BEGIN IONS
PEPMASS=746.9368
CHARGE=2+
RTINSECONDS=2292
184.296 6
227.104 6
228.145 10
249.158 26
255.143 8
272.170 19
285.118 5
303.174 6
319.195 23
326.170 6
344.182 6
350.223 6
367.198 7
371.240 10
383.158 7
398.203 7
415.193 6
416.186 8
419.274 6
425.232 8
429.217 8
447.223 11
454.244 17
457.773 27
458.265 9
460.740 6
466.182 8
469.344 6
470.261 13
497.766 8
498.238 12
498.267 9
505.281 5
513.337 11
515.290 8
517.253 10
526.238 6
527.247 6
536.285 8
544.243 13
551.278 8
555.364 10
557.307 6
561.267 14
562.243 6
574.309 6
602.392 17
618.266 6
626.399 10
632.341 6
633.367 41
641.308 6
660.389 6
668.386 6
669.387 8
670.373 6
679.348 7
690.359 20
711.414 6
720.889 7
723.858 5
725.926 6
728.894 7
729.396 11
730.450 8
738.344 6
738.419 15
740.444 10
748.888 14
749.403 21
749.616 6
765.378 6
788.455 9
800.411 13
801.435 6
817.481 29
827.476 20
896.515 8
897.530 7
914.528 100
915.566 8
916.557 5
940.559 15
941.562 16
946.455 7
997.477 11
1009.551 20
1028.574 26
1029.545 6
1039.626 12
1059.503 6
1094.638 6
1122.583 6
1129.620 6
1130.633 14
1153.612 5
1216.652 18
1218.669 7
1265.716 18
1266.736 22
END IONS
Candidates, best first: {"ARPEVLSNAAIVPR": "99%"}
Monoisotopic mass: 1491.8522 Da
Bond coverage: 11 of 13
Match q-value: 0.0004
Observed mass: 1491.859 Da
Peak annotations: 228.145 = b2, 255.143 = y2-NH3, 272.170 = y2, 326.170 = internal PEV, 371.240 = y3, 425.232 = b8-H2O 2+, 454.244 = b4, 505.281 = b10 2+, 536.285 = b5-NH3, 555.364 = y5, 626.399 = y6, 633.367 = y12 2+, 711.414 = y13 2+, 738.419 = prec-NH3 2+, 740.444 = y7, 827.476 = y8, 940.559 = y9, 941.562 = y9 13C, 1009.551 = b10, 1039.626 = y10, 1265.716 = y12

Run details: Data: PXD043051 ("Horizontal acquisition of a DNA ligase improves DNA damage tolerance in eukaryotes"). The sample under study is from Adineta vaga. Enzymatic digestion was performed using trypsin. Data were collected on timsTOF Pro.